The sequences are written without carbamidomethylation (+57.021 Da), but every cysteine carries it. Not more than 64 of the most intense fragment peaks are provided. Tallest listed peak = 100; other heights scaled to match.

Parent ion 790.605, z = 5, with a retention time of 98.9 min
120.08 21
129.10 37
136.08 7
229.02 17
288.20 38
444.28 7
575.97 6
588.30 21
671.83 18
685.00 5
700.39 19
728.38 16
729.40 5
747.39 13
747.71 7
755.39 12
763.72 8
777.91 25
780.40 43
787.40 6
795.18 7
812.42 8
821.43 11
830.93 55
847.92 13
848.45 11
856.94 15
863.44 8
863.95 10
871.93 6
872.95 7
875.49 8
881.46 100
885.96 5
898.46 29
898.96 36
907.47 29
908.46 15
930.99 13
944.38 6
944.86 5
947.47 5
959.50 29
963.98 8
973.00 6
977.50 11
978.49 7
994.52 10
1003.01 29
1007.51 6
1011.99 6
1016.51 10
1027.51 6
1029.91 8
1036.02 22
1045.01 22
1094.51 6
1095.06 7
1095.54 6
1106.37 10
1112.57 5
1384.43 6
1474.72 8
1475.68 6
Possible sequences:
1. KLTTPTYGDLN(+0.98)HLVSATMSGVTTCLRFPGQLNADLR - 0.75
2. none of these - 0.25
Peak labels:
288.20	y2
588.30	y5
700.39	y12^2
780.40	y13^2
830.93	y14^2
881.46	y15^2
930.99	y16^2
959.50	y17^2
1003.01	y18^2
444.28	b4
977.50	b9
671.83	b12^2
728.38	b13^2
777.91	b14^2
821.43	b15^2
856.94	b16^2
907.47	b17^2
1016.51	b19^2
1045.01	b20^2
763.72	b22^3
812.42	y7-NH3
1112.57	y10-H2O
872.95	y15-NH3^2
994.52	y18-NH3^2
898.46	b17-H2O^2
898.96	b17-NH3^2
963.98	b18-H2O^2
1007.51	b19-H2O^2
1036.02	b20-H2O^2
1474.72	b27-H2O^2
120.08	Imm-F
136.08	Imm-Y

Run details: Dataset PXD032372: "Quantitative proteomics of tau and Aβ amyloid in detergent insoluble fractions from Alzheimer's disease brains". The specimen is from Homo sapiens. Proteins were cut into peptides with Lys-N. Acquisition: HCD on Orbitrap Eclipse.